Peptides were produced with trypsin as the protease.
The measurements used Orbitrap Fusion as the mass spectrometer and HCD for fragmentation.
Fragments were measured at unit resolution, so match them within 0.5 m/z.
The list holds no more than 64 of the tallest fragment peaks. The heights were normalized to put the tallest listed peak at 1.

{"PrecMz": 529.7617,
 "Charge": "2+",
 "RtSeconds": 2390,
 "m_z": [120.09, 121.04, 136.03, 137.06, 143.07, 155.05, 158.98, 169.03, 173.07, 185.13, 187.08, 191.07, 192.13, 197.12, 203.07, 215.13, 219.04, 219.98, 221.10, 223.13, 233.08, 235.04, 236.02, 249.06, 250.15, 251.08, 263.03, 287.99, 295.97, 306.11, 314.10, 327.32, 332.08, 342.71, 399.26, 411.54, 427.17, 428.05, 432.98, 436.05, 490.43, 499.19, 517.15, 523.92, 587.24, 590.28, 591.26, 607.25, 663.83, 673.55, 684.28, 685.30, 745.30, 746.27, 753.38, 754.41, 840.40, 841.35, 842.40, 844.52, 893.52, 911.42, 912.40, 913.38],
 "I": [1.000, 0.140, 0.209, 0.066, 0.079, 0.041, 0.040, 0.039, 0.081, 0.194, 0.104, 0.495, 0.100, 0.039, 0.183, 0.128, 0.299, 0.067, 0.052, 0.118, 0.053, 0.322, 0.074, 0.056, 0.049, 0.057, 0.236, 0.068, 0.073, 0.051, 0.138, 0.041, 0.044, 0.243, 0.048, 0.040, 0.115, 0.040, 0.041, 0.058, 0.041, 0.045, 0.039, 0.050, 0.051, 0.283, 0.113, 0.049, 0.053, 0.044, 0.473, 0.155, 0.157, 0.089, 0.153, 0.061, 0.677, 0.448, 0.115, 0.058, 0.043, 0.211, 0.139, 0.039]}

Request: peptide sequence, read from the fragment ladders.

With a charge of 2+, the precursor at m/z 529.7617 amounts to 1057.509 Da as a neutral molecule.

y ladder, read from the C-terminal end, beginning with water plus a proton (19.018):
y? 185.13: +166.11 = an open gap
y? 314.10: +128.97 = E
y? 427.17: +113.07 = L/I
y? 590.28: +163.11 = Y
y? 753.38: +163.10 = Y
y? 840.40: +87.02 = S
y? 911.42: +71.02 = A
Difference between MH+ and the last y ion: 147.10 = F

b series (read from the N-terminus; start 1.007, a proton):
b2 219.04: +218.03 = a gap consistent with A + F, or A + M(+15.99), or M + S
b3 306.11: +87.07 = S
b? 745.30: +439.19 = an open gap
Difference between MH+ less water and the last b ion: 295.21 = an open gap

These steps get as far as FASYYLE<gap 166.11>, leaving the gaps open. L stands for leucine or isoleucine, which have the same mass.

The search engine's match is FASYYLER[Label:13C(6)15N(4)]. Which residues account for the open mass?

R[Label:13C(6)15N(4)] accounts for the 166.11 gap (calc. 166.109).
The whole peptide comes to 1057.511 Da, against 1057.509 measured.

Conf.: 0.99
Fragment annotation:
- y6, 840.40
- a2, 191.07
- y6 13C, 841.35
- b2, 219.04
- y4, 590.28
- y7, 911.42
- imm. Y, 136.03
- y1, 185.13
- b6, 745.30
- y5, 753.38
- y7 13C, 912.40
- y2, 314.10
- y3, 427.17
- y4 13C, 591.26
- b6 13C, 746.27
- y5 13C, 754.41
- b3, 306.11
- y3 13C, 428.05